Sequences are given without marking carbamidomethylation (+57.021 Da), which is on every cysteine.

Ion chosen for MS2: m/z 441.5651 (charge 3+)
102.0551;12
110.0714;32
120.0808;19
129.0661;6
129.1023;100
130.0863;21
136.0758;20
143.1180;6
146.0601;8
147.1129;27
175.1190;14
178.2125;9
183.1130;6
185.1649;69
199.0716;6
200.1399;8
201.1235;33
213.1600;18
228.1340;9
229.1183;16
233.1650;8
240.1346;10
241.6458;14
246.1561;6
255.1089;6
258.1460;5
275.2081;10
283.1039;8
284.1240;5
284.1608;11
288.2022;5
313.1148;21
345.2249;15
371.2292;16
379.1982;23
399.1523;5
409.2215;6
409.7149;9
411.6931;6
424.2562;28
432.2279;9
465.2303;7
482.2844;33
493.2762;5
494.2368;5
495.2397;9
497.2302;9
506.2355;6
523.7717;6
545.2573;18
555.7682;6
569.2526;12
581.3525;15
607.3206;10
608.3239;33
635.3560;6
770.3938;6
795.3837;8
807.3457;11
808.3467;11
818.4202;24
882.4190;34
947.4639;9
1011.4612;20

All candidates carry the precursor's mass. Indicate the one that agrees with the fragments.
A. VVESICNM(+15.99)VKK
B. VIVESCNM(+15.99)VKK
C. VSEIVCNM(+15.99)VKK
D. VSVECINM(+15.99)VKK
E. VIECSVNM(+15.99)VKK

VIVESCNM(+15.99)VKK, labeled B.

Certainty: confident, 99%
Peak annotations: 147.11: y(1) | 275.21: y(2) | 635.36: y(5) | 795.38: y(6) | 882.42: y(7) | 1011.46: y(8) | 506.24: y(8)^2+ | 555.77: y(9)^2+ | 213.16: b(2) | 129.10: y(1)-18 | 130.09: y(1)-17 | 818.42: y(7)-64 | 947.46: y(8)-64 | 497.23: y(8)-18^2+ | 523.77: y(9)-64^2+ | 185.16: a(2) | 102.06: imm(E)